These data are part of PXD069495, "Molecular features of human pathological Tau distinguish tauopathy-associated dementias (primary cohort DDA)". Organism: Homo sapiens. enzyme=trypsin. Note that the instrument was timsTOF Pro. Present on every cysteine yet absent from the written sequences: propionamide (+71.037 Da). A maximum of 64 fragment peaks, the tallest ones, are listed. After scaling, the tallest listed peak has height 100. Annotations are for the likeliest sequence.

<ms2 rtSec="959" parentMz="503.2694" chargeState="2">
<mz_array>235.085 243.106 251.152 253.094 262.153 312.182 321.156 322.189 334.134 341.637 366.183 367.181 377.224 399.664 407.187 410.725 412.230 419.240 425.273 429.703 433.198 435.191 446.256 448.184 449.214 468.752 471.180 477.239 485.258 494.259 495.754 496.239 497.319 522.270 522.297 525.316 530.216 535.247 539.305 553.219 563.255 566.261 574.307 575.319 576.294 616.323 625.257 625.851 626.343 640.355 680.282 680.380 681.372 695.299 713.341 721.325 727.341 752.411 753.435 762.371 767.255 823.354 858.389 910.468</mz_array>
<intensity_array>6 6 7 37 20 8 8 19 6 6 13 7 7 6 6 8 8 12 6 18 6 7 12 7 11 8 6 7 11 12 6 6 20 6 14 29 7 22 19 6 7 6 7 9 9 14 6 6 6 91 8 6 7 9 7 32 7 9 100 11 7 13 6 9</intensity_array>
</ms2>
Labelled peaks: y2 = 312.182 | y4 = 539.305 | y5 = 640.355 | y6 = 753.435 | y6++ = 377.224 | b2 = 253.094 | b3 = 366.183 | y4-NH3 = 522.270 | b2-H2O = 235.085 | b4-H2O = 449.214 | b5-H2O = 563.255 | precursor-H2O++ = 494.259
Proposed sequence: DHLTNLHR
How sure: good
Mods: none | Monoisotopic mass: 1004.5152 Da | Error: +9.0 ppm | Explained intensity: 38% | Protein: Ferritin light chain (FTL, P02792) | Species: Homo sapiens | Neutral mass: 1004.524 Da | Cleavage: one end was not made by the enzyme | Residues the ladder does not order: D1-H2, N5-L6, H7-R8